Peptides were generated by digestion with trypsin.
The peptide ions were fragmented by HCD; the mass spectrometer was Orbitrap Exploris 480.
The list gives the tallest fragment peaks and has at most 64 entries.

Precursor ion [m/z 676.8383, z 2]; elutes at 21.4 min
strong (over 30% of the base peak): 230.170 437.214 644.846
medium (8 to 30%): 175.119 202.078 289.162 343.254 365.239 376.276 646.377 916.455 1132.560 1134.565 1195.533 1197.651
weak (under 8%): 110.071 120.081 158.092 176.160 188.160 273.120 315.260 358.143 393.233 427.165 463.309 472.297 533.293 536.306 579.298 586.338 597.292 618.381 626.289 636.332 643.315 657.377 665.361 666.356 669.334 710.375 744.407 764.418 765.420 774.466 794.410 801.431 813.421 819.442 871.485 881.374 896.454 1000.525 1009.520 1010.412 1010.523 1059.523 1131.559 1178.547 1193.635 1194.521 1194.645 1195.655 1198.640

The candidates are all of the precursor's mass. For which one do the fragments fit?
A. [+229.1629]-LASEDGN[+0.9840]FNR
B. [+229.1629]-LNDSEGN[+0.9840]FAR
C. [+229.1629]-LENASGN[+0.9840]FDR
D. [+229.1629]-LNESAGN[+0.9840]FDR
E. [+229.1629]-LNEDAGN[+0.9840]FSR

Candidate C. Compare the matched b and y ions: 5 for A, 4 for B, 12 for C, 9 for D and 5 for E.

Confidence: secure
Fragment matches: 120.081 [immonium F], 158.092 [y1-NH3], 175.119 [y1], 230.170 [tag ion], 273.120 [y2-NH3], 315.260 [a1], 343.254 [b1], 437.214 [y3], 472.297 [b2], 586.338 [b3], 657.377 [b4], 744.407 [b5], 801.431 [b6], 881.374 [y8], 916.455 [b7], 1010.412 [y9], 1178.547 [b9]